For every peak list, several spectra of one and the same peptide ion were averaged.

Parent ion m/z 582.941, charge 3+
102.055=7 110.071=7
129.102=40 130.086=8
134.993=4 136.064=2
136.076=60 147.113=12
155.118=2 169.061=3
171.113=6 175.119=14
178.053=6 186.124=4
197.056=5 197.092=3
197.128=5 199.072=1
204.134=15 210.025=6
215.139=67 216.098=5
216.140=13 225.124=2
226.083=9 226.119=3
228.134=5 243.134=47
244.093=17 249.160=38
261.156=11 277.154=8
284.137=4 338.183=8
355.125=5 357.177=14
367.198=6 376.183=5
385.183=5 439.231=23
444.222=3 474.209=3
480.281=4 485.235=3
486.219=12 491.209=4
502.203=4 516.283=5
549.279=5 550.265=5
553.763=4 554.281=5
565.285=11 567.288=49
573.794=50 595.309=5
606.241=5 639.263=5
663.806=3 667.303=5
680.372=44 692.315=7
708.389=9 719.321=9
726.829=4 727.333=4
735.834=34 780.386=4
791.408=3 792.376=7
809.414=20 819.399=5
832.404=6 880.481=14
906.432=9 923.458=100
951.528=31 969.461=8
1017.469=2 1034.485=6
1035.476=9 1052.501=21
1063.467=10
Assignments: 147.113 is y1 +K, 204.134 is y2 +G, 261.156 is y3 +G, 376.183 is y4 +D, 491.209 is y5 +D, 606.241 is y6 +D, 719.321 is y7 +I, 832.404 is y8 +I, 969.461 is y9 +H, 485.235 is y9++, 553.763 is y10++ +H, 663.806 is y12++ +YG, 692.315 is y13++ +G, 735.834 is y14++ +S, 792.376 is y15++ +L, 277.154 is b2 +YL, 129.102 is y1-H2O, 130.086 is y1-NH3, 186.124 is y2-H2O, 726.829 is y14-H2O++, 249.160 is a2, 110.071 is Imm-H, 136.076 is Imm-Y, 727.333 is y14-H2O++ M+1
Interpretation: YLSGYGHHIIDDDGGK, 0.99
PTMs: none
Chemical formula: C77H111N21O26
Explained intensity: 29%
Cleavages seen: 14 of 15
Order taken from the database: Y5-G6

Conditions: The sample originates from Escherichia coli. Precursors were fragmented using HCD.